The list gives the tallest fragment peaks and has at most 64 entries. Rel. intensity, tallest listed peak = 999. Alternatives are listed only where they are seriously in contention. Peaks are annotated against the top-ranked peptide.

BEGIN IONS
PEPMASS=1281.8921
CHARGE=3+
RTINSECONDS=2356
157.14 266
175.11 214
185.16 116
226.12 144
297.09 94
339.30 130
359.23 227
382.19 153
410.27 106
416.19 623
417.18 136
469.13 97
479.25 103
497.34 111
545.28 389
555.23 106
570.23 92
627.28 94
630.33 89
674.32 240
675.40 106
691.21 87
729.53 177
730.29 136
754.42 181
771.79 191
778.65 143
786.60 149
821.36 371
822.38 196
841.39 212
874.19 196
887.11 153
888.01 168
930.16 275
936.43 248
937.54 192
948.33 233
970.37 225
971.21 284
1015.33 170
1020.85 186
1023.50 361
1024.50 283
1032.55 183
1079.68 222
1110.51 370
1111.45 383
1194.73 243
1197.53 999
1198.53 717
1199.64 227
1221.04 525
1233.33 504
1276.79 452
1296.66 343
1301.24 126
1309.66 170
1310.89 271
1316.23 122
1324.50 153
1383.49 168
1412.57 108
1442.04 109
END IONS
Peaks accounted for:
175.11,y1 +R
359.23,y3 +PS
416.19,y4 +G
545.28,y5 +E
674.32,y6 +E
821.36,y7 +F
936.43,y8 +D
1023.50,y9 +S
1110.51,y10 +S
1197.53,y11 +S
1296.66,y12 +V
1194.73,y23^2
1316.23,y25^2 +KD
185.16,b2 +AL
339.30,b4 +GP
410.27,b5 +A
497.34,b6 +S
754.42,b8 +EQ
841.39,b9 +S
786.60,b15^2
479.25,b6-18
157.14,a2 or y1-18
417.18,y4 isotope
675.40,y6 isotope
822.38,y7 isotope
1024.50,y9 isotope
1198.53,y11 isotope
Peptide: ALGPASEQSENEKDDASQVSSTSNDVSSSDFEEGPSR, probability 99%
PTMs: none; Molecular formula: C153H239N45O71; Calculated mass: 3842.6475 Da; Mass error: +1.8 ppm; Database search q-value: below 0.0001; Species: Mus musculus

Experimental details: This sample is of Mus musculus origin. Sample conditions: strain: TX1072 female embryonic stem cell line or derived clone; material: embryonic stem cell nuclear extract; extract: anti-FLAG immunoprecipitation, on-bead digest. Protease for the digest: trypsin. Instrument: Orbitrap Fusion (fragmentation by HCD). Fragment m/z values are accurate only to about 0.5.